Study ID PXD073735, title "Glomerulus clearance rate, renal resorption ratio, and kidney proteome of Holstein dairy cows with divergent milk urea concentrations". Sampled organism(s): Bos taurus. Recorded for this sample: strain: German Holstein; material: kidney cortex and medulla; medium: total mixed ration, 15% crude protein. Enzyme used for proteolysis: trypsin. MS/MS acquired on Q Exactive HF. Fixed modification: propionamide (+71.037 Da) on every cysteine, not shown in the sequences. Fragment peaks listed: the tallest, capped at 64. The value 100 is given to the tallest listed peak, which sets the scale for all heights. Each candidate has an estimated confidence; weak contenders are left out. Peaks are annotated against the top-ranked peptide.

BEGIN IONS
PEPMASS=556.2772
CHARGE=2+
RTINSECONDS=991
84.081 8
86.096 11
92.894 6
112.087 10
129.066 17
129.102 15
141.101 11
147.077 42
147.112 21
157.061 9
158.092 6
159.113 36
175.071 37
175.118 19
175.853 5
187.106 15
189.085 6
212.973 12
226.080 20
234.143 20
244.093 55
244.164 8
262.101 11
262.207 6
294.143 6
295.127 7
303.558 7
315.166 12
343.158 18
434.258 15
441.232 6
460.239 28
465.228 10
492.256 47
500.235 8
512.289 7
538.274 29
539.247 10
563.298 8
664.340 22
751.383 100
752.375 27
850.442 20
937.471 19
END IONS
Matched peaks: y1 (147.112), y2 (234.143), y4 (434.258), y5 (563.298), y6 (664.340), y7 (751.383), y8 (850.442), y9 (937.471), b2 (175.071), b3 (262.101), y1-H2O (129.102), y9-H2O++ (460.239), b2-H2O (157.061), b3-H2O (244.093), b4-H2O (343.158), a2 (147.077), internal SV-CO (159.113), internal SV (187.106), internal ST (189.085), Imm-K-NH3 (84.081)
Match: SSSVSTETVSK
ID confidence: confident
Modifications: none; Molecular formula: C44H78N12O21; Mass error: -0.5 ppm; Matched intensity: 62%; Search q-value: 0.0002; Observed mass: 1110.540 Da; Specificity: one end was not made by the enzyme; Order taken from the database: T8-V9